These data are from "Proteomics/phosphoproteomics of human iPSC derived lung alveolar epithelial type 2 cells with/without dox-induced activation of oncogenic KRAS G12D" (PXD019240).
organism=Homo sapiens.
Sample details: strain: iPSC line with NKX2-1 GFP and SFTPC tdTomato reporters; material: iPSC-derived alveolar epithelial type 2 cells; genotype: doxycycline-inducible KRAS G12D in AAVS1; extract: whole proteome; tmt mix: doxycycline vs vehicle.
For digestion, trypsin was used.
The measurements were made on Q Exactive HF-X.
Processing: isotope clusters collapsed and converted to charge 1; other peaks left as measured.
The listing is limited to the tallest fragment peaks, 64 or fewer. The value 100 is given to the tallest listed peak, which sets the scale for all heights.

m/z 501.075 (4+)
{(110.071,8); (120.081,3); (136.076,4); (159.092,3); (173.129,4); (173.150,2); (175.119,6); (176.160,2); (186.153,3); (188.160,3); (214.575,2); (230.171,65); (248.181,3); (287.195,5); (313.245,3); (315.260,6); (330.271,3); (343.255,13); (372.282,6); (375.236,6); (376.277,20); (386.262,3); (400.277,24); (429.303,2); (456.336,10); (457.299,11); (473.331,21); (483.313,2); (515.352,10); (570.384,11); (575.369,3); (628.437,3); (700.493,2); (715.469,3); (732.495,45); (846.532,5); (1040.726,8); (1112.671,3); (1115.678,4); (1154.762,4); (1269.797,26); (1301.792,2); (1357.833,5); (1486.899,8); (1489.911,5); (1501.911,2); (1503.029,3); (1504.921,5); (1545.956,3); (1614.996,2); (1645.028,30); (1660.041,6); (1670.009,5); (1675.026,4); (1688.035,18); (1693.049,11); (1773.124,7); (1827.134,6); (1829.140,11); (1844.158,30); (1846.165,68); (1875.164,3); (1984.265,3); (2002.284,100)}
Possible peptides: {"[TMT6plex]-LLNLK[TMT6plex]NDSLRK[TMT6plex]": 0.99}
Modified residues: a TMT 6/10/11-plex tag on the N-terminus, a TMT 6/10/11-plex tag on K5 and a TMT 6/10/11-plex tag on K11
Chemical formula: C81[13C]12H164N21[15N]3O23
Calculated mass: 2000.2715 Da
Intensity explained: 32%
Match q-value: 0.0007
Source protein: Translin (TSN, Q15631)
Residues: 183-193
Residues whose order the peaks leave open: L4-K5, S8-R10
Annotated peaks:
230.171	whole tag
315.260	a1
343.255	b1
376.277	y1
456.336	b2
515.352	y2-NH3
570.384	b3
628.437	y3-NH3
715.469	y4-NH3
732.495	y4
1040.726	b5
1154.762	b6
1269.797	b7
1301.792	y7-NH3
1545.956	y9